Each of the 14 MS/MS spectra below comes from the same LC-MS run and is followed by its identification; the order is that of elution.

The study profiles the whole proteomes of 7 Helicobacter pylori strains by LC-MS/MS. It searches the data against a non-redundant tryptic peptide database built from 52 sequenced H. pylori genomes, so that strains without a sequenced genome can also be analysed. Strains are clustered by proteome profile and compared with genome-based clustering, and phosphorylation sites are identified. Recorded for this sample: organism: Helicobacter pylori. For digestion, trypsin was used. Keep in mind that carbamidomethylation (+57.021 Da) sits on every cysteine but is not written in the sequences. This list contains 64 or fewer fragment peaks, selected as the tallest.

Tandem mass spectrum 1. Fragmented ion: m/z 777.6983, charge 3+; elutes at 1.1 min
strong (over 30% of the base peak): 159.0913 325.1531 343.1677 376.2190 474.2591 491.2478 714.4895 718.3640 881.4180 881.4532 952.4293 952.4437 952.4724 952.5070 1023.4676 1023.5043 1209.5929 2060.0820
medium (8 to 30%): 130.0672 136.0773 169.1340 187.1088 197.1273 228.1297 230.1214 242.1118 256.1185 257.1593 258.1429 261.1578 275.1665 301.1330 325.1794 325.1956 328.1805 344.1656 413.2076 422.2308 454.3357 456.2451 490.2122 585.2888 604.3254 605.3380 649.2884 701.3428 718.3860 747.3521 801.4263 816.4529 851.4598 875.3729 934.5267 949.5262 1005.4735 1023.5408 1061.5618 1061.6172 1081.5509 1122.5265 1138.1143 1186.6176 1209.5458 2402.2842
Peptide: SATTLFGSGWNWAAYNLDTQK
How sure: high
Modified residues: none; Precursor error: -10.2 ppm; Bond coverage: 10 of 20; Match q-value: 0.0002; Neutral mass: 2330.073 Da
Annotated peaks: immonium Y 136.08 | immonium W 159.09 | b3-H2O 242.11 | y2-H2O 257.16 | y2-NH3 258.14 | int(LF) 261.16 | y2 275.17 | b4-H2O 343.17 | y3 376.22 | b5-H2O 456.25 | b5 474.26 | y4 491.25 | y5 604.33 | y6-NH3 701.34 | y6 718.36 | y7 881.45 | y8 952.47 | y9 1023.50 | b11 1122.53 | y10 1209.59

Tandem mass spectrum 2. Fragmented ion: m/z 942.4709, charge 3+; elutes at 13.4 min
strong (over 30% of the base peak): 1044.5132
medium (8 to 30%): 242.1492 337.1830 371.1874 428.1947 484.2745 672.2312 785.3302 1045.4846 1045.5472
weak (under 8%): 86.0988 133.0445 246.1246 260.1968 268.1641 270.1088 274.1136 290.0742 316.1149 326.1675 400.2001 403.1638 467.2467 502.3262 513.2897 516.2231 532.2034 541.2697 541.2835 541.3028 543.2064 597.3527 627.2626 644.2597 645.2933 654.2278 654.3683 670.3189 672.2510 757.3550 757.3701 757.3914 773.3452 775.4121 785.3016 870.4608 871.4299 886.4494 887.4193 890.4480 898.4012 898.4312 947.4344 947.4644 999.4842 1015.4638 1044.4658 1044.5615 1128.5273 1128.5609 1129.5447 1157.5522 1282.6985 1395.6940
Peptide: LQEIICEIEPGLCLIPGDSGEEILK
How sure: high
Modified residues: only the fixed ones; Precursor error: -11.7 ppm; Bond coverage: 14 of 24; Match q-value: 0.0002; Neutral mass: 2824.391 Da
Annotated peaks: immonium L/I 86.10 | b2 242.15 | y2 260.20 | int(PGL) 268.16 | int(PGD) 270.11 | int(GEE) 316.11 | b3 371.19 | int(ICE) 403.16 | int(PGLC) 428.19 | b4-NH3 467.25 | b4 484.27 | y4 502.33 | int(CEIE) 532.20 | int(PGDSGE) 543.21 | b5 597.35 | b6 757.39 | y7 775.41 | b7 886.45 | y8 890.45 | y9 947.46 | y10 1044.51 | b9 1128.56 | b12 1395.69

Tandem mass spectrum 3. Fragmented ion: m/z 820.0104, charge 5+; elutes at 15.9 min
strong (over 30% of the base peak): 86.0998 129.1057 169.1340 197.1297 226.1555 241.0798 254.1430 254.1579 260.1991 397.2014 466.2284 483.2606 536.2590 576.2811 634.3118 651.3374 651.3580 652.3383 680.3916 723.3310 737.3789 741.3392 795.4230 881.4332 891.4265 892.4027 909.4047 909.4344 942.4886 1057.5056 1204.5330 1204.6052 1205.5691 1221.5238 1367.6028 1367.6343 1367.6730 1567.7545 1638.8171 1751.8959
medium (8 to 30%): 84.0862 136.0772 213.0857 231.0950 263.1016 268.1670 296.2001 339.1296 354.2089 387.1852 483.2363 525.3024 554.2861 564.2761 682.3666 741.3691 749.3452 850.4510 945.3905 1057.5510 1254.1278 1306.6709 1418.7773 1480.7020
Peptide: EEPKQEPAPVVEEKPAVESGTIIASIYFDFDKYEIK
How sure: fairly high
Modified residues: none; Precursor error: -11.2 ppm; Bond coverage: 12 of 35; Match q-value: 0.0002; Neutral mass: 4095.016 Da
Annotated peaks: immonium Y 136.08 | a2 231.10 | b2-H2O 241.08 | y2 260.20 | int(APV) 268.17 | int(EEK) 387.19 | b4-H2O 466.23 | y5 680.39 | b6-H2O 723.33 | b6 741.34 | y6 795.42 | a8 881.43 | b8-H2O 891.43 | b8-NH3 892.40 | b8 909.43 | y7 942.49 | y8 1057.51 | b11 1204.61 | y10 1367.63 | y12 1567.75 | y13 1638.82 | y14 1751.90

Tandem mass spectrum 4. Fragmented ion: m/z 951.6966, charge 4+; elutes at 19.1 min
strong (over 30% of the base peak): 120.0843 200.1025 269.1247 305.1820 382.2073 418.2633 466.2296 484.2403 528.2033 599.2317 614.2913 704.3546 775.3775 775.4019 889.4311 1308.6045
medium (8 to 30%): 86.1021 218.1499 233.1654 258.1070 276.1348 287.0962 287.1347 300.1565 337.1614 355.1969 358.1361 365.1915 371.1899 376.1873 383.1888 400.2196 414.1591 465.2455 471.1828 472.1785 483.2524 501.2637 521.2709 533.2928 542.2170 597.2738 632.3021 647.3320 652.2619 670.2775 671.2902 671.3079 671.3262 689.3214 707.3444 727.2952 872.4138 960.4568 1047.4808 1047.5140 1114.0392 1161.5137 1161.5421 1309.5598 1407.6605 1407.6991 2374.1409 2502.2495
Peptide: QASVTM[+15.9949]GPSGNGGAAGAFLDAALAQHVFNSANAGNDLSAK
How sure: fairly high
Modified residues: oxidation on M6; Precursor error: -10.4 ppm; Bond coverage: 19 of 39; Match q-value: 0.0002; Neutral mass: 3802.757 Da
Annotated peaks: b2 200.10 | y2 218.15 | int(DAA) 258.11 | b3-H2O 269.12 | int(GAF) 276.13 | int(GND) 287.10 | b3 287.13 | int(LDA) 300.16 | y3 305.18 | int(AQH) 337.16 | int(AGND) 358.14 | int(QHV) 365.19 | int(LDAA) 371.19 | int(FLD) 376.19 | y4 418.26 | y5 533.29 | y6 647.33 | y7 704.35 | y8 775.40 | y17²⁺ 872.41 | y9 889.43 | y10 960.46 | y11 1047.51 | y22²⁺ 1114.04 | y12 1161.54 | y13 1308.60 | y14 1407.70 | y23 2374.14 | y25 2502.25

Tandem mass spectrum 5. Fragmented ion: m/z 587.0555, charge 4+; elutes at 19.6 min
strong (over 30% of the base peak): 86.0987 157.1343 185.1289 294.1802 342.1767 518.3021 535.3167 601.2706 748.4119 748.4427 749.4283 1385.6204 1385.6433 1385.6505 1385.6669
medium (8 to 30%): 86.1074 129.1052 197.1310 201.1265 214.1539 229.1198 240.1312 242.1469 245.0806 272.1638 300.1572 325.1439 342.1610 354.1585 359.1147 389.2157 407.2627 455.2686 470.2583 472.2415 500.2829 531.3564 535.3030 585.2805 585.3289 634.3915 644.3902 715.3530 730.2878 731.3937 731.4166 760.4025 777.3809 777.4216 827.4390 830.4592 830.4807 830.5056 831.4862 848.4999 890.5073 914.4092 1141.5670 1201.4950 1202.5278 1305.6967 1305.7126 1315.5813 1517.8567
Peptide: ALNDEELEKVEDLVNVQIFK
How sure: fairly high
Modified residues: none; Precursor error: -9.9 ppm; Bond coverage: 9 of 19; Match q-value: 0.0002; Neutral mass: 2344.193 Da
Annotated peaks: immonium L/I 86.10 | a2 157.13 | b2 185.13 | y2 294.18 | int(NVQ) 342.18 | int(QIF) 389.22 | y3 407.26 | int(KVED) 472.24 | y4-NH3 518.30 | y4 535.32 | y5 634.39 | y6-NH3 731.42 | y6 748.44 | y7-NH3 830.48 | b8 914.41 | b10 1141.57 | b12 1385.64

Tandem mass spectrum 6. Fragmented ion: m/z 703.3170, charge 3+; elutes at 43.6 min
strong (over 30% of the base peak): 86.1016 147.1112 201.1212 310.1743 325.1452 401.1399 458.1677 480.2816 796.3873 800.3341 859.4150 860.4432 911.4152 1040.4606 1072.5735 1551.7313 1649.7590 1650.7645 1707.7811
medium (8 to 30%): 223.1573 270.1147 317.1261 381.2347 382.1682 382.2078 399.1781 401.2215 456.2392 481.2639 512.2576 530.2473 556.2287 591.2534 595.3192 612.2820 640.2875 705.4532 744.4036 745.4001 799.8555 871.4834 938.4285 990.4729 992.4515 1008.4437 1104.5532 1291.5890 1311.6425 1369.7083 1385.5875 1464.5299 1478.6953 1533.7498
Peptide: [-17.0265]-QSAMGVFNHIEDAMNAVYK
How sure: fairly high
Modified residues: cyclisation to pyroglutamate on the N-terminus; Precursor error: -10.0 ppm; Bond coverage: 9 of 18; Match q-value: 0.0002; Neutral mass: 2106.929 Da
Annotated peaks: y1 147.11 | y2 310.17 | int(AMN) 317.13 | b4 401.14 | b5 458.17 | y4 480.28 | int(FNHI) 512.26 | y7 796.39 | b8-H2O 800.33 | y8 911.42 | y9 1040.46 | y13 1551.73 | y14 1650.76 | y15 1707.78

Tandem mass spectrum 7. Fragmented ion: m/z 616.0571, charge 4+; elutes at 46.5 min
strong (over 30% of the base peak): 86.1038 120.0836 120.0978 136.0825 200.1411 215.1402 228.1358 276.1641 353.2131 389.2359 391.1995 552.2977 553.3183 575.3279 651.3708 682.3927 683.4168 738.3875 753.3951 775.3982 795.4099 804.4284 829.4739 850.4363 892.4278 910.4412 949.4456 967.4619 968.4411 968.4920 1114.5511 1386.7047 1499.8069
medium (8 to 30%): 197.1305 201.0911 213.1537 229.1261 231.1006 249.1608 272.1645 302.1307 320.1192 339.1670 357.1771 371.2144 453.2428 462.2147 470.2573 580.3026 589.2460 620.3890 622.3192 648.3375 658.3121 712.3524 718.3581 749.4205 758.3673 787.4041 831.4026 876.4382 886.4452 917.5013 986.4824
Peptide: NLYLAAETEALSAFGDGSVYLEK
How sure: fairly high
Modified residues: none; Precursor error: -2.7 ppm; Bond coverage: 12 of 22; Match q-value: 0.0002; Neutral mass: 2460.199 Da
Annotated peaks: immonium F 120.08 | a2 200.14 | b2 228.14 | int(AET) 302.13 | y3 389.24 | b3 391.20 | y4 552.30 | b5 575.33 | y5 651.37 | b7-NH3 758.37 | b7 775.40 | y7 795.41 | b8 876.44 | y8-H2O 892.43 | y8 910.44 | y9-H2O 949.45 | y9 967.46 | y10 1114.55

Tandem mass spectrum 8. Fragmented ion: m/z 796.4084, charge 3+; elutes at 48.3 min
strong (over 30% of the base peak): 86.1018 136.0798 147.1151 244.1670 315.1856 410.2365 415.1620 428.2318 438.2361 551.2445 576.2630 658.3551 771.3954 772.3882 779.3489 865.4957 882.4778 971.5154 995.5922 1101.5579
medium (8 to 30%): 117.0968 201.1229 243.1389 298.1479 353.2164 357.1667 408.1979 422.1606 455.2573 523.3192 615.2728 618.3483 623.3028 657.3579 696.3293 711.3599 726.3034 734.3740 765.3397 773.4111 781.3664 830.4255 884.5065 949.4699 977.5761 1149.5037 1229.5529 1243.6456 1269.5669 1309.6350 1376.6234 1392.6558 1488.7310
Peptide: GLGNILSNIIYEESLNDNAIPK
How sure: fairly high
Modified residues: none; Precursor error: -14.5 ppm; Bond coverage: 7 of 21; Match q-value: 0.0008; Neutral mass: 2386.203 Da
Annotated peaks: y1 147.12 | y2 244.17 | b5-NH3 438.24 | b5 455.26 | y6 657.36 | y7 771.40 | y9 971.52 | b10-H2O 977.58 | b10 995.59 | y12 1392.66 | y13-NH3 1488.73

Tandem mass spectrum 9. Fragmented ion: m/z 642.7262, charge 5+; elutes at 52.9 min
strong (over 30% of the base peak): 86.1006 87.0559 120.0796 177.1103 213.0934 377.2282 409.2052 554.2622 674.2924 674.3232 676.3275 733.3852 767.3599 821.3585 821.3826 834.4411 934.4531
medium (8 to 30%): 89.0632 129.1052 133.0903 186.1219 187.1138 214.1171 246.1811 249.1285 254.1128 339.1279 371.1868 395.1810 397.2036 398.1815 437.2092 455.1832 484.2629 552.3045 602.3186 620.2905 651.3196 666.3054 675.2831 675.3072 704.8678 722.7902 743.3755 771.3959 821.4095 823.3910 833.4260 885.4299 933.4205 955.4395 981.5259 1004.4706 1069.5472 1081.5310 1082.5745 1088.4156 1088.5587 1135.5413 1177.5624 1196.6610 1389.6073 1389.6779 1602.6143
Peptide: ERVSSDFISNPSSVIIAPDLTFTLENMVK
How sure: fairly high
Modified residues: none; Precursor error: -11.8 ppm; Bond coverage: 10 of 28; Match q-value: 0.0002; Neutral mass: 3208.595 Da
Annotated peaks: immonium N 87.06 | immonium F 120.08 | y2 246.18 | y3 377.23 | y7-NH3²⁺ 409.21 | b12-H2O²⁺ 651.32 | b6 674.32 | y6 733.39 | b7 821.38 | y7 834.44 | b8 934.45 | y8 981.53 | b9-NH3 1004.47 | y9 1082.57 | b10 1135.54 | b13-NH3 1389.61

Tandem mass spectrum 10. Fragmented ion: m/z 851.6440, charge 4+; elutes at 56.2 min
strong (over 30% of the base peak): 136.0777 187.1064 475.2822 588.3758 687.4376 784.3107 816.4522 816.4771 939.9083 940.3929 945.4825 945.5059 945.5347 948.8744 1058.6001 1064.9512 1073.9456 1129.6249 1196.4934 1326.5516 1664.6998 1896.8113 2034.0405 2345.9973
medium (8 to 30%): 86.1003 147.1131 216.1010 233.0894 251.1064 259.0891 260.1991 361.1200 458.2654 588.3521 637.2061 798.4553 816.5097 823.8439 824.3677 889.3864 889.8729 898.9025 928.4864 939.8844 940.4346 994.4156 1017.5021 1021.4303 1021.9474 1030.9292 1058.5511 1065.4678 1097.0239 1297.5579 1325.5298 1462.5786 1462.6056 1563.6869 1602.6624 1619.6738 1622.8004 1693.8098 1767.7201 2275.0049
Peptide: DYDRYAPLSDEHTTMTYSQALEEVLNTLK
How sure: high
Modified residues: none; Precursor error: -13.4 ppm; Bond coverage: 15 of 28; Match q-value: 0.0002; Neutral mass: 3402.547 Da
Annotated peaks: immonium Y 136.08 | y1 147.11 | a2 251.11 | int(EE) 259.09 | y2 260.20 | y4-NH3 458.27 | y4 475.28 | y5 588.38 | y6 687.44 | b6 784.31 | y7 816.48 | b14-H2O²⁺ 823.84 | b15-H2O²⁺ 889.39 | b15-NH3²⁺ 889.87 | y8-NH3 928.49 | b16-H2O²⁺ 939.91 | b16-NH3²⁺ 940.39 | y8 945.53 | b17-H2O²⁺ 1021.43 | y9 1058.60 | b18-H2O²⁺ 1064.95 | b18²⁺ 1073.95 | y10 1129.62 | b12 1462.61 | b13 1563.69 | b14 1664.70 | b16 1896.81 | b19 2275.00 | b20 2346.00

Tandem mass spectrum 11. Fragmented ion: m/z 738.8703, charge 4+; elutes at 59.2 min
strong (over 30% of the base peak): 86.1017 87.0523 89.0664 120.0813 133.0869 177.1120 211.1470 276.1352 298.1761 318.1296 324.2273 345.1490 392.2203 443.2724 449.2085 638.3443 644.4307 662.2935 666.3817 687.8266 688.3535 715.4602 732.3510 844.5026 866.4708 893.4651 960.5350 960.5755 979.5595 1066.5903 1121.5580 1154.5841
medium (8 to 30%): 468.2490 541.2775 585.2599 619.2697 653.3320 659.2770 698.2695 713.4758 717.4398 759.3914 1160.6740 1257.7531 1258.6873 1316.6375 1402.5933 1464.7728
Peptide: IDNEFIINPSTSLLNQSSLDLFVSGTK
How sure: fairly high
Modified residues: none; Precursor error: -20.5 ppm; Bond coverage: 7 of 26; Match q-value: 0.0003; Neutral mass: 2951.452 Da
Annotated peaks: immonium F 120.08 | y4 392.22 | b5 619.27 | y6 638.34 | b6 732.35 | y8 866.47 | y9 979.56 | y10 1066.59

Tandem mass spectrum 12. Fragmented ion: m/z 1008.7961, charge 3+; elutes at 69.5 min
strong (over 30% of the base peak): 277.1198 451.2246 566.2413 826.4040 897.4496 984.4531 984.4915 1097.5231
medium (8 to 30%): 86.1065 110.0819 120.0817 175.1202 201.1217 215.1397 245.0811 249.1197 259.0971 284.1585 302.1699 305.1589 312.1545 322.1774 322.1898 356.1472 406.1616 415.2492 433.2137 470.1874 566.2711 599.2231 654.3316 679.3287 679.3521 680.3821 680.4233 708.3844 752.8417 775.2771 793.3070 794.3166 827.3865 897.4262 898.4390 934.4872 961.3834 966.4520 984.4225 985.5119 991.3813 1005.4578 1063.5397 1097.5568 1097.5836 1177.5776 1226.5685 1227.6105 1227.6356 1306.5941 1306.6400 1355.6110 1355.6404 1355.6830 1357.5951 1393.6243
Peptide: STIIVGHPEENESEFEELSAFLDEFR
How sure: high
Modified residues: none; Precursor error: -12.3 ppm; Bond coverage: 15 of 25; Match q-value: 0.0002; Neutral mass: 3023.366 Da
Annotated peaks: immonium F 120.08 | y1 175.12 | int(LS) 201.12 | int(TI) 215.14 | int(EF) 277.12 | b3-H2O 284.16 | b3 302.17 | y2-NH3 305.16 | y2 322.19 | int(EFE) 406.16 | b4 415.25 | y3-H2O 433.21 | y3 451.22 | int(PEEN) 470.19 | y5 679.35 | b14-H2O²⁺ 752.84 | y6 826.40 | y7 897.45 | b9 934.49 | y8-H2O 966.45 | y8 984.49 | b10 1063.54 | y9 1097.56 | b11 1177.58 | b12 1306.64 | y11 1355.64

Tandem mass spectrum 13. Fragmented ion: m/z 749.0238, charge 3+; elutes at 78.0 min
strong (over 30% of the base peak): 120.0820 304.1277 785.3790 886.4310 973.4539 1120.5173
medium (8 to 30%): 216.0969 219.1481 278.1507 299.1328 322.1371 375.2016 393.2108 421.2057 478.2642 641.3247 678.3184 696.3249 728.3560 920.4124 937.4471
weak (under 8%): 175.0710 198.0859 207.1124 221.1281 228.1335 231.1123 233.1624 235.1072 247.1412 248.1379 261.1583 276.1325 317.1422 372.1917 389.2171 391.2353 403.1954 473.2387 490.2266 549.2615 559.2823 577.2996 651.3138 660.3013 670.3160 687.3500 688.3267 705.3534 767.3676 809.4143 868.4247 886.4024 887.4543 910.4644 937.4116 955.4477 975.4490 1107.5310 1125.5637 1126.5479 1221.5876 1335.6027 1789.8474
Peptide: SSFVQFLTNTFSTGSYSLMK
How sure: high
Modified residues: none; Precursor error: -12.3 ppm; Bond coverage: 17 of 19; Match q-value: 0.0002; Neutral mass: 2244.050 Da
Annotated peaks: immonium F 120.08 | b2 175.07 | int(TN-H2O) 198.09 | int(SF-CO) 207.11 | int(TN) 216.10 | int(FV-CO) 219.15 | int(VQ) 228.13 | int(FL-CO) 233.16 | int(SF) 235.11 | int(FV) 247.14 | int(QF-CO) 248.14 | int(FL) 261.16 | int(QF) 276.13 | y2 278.15 | int(TNT-H2O) 299.13 | b3-H2O 304.13 | int(TNT) 317.14 | b3 322.14 | int(FVQ) 375.20 | int(QFL) 389.22 | y3 391.24 | a4 393.21 | b4-H2O 403.20 | b4 421.21 | y4 478.26 | b5 549.26 | y5 641.32 | b6-H2O 678.32 | b6 696.32 | y6 728.36 | y7-H2O 767.37 | y7 785.38 | b7 809.41 | y8-H2O 868.42 | y8 886.43 | b8 910.46 | y9-H2O 955.45 | y9 973.45 | b10-H2O 1107.53 | y10 1120.52 | b10 1125.56 | y11 1221.59 | y12 1335.60

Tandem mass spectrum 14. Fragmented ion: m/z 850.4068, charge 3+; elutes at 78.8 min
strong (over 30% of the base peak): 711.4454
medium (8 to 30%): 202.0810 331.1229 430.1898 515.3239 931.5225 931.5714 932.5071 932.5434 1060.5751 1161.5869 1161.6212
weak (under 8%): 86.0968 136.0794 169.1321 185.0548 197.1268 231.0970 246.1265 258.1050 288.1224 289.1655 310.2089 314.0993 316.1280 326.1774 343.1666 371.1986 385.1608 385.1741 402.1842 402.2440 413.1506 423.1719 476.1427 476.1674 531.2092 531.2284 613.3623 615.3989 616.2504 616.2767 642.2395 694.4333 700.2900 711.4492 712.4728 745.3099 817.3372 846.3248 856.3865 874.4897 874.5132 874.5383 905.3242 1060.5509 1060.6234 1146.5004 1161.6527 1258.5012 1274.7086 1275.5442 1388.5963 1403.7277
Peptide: SNEVWECLQEITEGYPVLLNR
How sure: high
Modified residues: only the fixed ones; Precursor error: -11.1 ppm; Bond coverage: 15 of 20; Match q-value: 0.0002; Neutral mass: 2548.199 Da
Annotated peaks: immonium L/I 86.10 | b2-NH3 185.05 | b2 202.08 | y2 289.17 | int(PVL) 310.21 | b3-NH3 314.10 | b3 331.12 | y3 402.24 | b4 430.19 | y4 515.32 | b5 616.28 | y6-NH3 694.43 | y6 711.45 | b6 745.31 | y7 874.51 | y8 931.52 | y9 1060.58 | b9 1146.50 | y10 1161.62 | b10-NH3 1258.50 | y11 1274.71 | b10 1275.54 | b11 1388.60 | y12 1403.73